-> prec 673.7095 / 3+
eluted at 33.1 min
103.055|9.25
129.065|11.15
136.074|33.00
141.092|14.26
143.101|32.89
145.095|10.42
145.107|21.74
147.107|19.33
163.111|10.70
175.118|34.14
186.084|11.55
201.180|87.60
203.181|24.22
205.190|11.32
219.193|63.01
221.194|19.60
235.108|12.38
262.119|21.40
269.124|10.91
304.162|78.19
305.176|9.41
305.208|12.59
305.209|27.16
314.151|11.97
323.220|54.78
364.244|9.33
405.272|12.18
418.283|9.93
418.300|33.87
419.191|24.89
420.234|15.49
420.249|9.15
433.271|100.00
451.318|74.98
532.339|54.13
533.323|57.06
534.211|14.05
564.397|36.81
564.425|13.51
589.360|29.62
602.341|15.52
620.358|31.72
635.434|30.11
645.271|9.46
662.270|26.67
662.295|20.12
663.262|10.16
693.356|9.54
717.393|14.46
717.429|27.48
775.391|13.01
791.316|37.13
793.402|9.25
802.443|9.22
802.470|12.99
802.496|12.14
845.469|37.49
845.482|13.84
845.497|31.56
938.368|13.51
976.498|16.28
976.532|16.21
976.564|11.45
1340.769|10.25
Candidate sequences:
- (+304.21)-QVGQQMFNFAIK(+304.21)	0.99
Modifications: an iTRAQ 8-plex tag on the N-terminus and an iTRAQ 8-plex tag on K12
Calculated mass: 2018.1233 Da
Mass error: -8.2 ppm
Explained intensity: 25%
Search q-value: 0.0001
Protein: Transmembrane protein (Ahy_A03g010258, A0A445DLS6)
Residues: 437-448
Stretches of unproven order: F7-F9
Matched peaks: a1 at 405.272, b1 at 433.271, y1 at 451.318, b2 at 532.339, y2 at 564.397, b3 at 589.360, y3 at 635.434, b4 at 717.429, b5 at 845.482, b6 at 976.532

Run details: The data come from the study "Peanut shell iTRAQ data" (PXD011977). The specimen is from Arachis hypogaea. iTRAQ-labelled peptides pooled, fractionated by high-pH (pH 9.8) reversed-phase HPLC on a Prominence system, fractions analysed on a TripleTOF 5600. Sample details: run type: fraction series; material: shell; extract: high-pH reversed-phase peptide fraction; itraq channels: mixed treatment conditions. The protease used was trypsin. Instrument for these spectra: TripleTOF 5600.